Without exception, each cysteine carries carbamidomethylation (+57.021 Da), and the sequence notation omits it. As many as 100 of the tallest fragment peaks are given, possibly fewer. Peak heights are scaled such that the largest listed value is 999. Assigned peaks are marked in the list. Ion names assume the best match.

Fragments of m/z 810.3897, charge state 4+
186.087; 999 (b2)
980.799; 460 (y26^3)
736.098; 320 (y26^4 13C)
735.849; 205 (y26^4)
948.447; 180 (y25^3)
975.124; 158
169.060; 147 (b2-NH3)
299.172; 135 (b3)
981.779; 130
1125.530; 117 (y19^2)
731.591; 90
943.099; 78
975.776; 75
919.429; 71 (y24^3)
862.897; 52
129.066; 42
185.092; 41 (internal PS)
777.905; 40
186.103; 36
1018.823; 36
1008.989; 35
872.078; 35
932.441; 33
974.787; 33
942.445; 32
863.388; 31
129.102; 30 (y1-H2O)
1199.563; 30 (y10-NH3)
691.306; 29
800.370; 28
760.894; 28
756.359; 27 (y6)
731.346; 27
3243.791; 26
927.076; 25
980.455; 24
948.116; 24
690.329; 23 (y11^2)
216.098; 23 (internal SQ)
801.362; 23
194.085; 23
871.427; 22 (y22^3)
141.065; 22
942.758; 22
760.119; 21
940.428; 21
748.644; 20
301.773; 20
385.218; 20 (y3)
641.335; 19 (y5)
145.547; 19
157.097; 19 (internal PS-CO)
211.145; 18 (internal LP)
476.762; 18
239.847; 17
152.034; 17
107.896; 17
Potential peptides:
#1 GQLPSGSSQFPHGQKGQ[+0.9840]HYFGQKDQQHTK 40%
#2 GQLPSGSSQFPHGQ[+0.9840]KGQHYFGQKDQQHTK 35%
#3 GQLPSGSSQFPHGQKGQHYFGQ[+0.9840]KDQQHTK 10%
#4 other 15%
Same sequence; the site is what is uncertain.
From protein: Semenogelin-2 (SEMG2, Q02383); Residues: 30-58; Species: Homo sapiens; Precursor neutral mass: 3237.530 Da

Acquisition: The specimen is from Homo sapiens. Sample conditions: material: ejaculated spermatozoa. Protease: trypsin. The experiment used HCD for fragmentation.